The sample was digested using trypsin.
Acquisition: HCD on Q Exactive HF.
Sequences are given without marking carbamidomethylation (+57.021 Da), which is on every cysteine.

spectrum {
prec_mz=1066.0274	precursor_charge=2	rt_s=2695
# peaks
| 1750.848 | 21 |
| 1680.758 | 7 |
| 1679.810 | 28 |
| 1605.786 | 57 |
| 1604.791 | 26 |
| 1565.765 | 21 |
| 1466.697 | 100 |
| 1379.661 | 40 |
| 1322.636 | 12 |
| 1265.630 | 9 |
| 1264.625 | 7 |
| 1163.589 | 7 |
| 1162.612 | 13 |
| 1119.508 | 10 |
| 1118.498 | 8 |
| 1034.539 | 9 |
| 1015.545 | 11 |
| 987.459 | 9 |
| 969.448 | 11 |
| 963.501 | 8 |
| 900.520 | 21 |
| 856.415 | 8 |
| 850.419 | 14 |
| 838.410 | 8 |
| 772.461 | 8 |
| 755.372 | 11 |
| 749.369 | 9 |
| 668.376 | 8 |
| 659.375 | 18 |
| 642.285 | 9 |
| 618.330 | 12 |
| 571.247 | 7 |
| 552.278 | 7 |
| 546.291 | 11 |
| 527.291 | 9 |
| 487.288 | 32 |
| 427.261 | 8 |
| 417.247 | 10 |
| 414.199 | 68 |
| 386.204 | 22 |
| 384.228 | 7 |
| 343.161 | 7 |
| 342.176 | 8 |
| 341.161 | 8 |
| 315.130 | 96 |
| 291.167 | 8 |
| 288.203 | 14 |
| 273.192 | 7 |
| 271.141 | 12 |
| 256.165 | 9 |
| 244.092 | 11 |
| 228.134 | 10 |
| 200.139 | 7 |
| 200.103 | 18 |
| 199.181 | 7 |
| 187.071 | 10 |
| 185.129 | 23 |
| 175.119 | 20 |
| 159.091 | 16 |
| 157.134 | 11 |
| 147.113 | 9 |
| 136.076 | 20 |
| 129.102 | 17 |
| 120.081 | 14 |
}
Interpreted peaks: 129.102 is y1-H2O; 147.113 is y1; 159.091 is imm(W); 187.071 is b2; 291.167 is y3; 315.130 is b3; 341.161 is internal PGW; 343.161 is internal DQV; 386.204 is a4; 414.199 is b4; 487.288 is y5; 618.330 is y6; 642.285 is internal PGWTEA; 749.369 is y7; 850.419 is y8; 963.501 is y9; 1034.539 is y10; 1163.589 is y11; 1264.625 is y12; 1265.630 is y12+i; 1604.791 is y15
Shortlist:
- ADQVIPGWTEALTMMPVGSK: secure, 99%
PTMs: none; Chemical formula: C94H151N23O29S2; Mass error: -4.1 ppm; Bonds covered: 14 of 19; Neutral mass: 2130.040 Da